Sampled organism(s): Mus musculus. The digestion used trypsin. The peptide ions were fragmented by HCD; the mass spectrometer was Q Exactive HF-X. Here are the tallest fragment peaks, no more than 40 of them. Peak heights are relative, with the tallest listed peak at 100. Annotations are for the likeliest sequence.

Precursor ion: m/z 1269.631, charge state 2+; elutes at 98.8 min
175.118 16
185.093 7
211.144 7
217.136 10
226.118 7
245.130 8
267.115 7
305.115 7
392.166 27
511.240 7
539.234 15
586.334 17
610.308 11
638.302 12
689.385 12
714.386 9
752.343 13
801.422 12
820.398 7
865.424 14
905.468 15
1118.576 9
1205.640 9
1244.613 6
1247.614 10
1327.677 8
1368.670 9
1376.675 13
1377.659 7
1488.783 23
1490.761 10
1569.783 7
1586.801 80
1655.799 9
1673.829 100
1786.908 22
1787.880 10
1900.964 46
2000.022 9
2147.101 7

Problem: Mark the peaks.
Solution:
y1 +R: 175.118
y6: 689.385
y8 +SE: 905.468
y10 +NV: 1118.576
y11 +E: 1247.614
y12 +E: 1376.675
y14 +PL: 1586.801
y15 +S: 1673.829
y16 +I: 1786.908
y17 +N: 1900.964
y18 +V: 2000.022
y19 +F: 2147.101
b2 +ML: 245.130
b3 +M(+15.99): 392.166
b4 +F: 539.234
b5 +V: 638.302
b6 +N: 752.343
b7 +I: 865.424
y14-NH3: 1569.783
y15-H2O: 1655.799
a2: 217.136
a4: 511.240
a5: 610.308
SP internal: 185.093
PL internal: 211.144

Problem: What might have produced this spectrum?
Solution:
  MLM(+15.99)FVNISPLEENVSESLNSLR [probable]
  M(+15.99)LMFVNISPLEENVSESLNSLR [unlikely]

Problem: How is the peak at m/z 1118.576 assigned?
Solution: The peak at m/z 1118.576 is y10: the last 10 residues (NVSESLNSLR), charge 1+.

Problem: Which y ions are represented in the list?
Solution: y1, y6, y8, y10, y11, y12, y14, y15, y16, y17, y18 and y19.

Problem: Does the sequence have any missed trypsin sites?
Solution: No missed sites.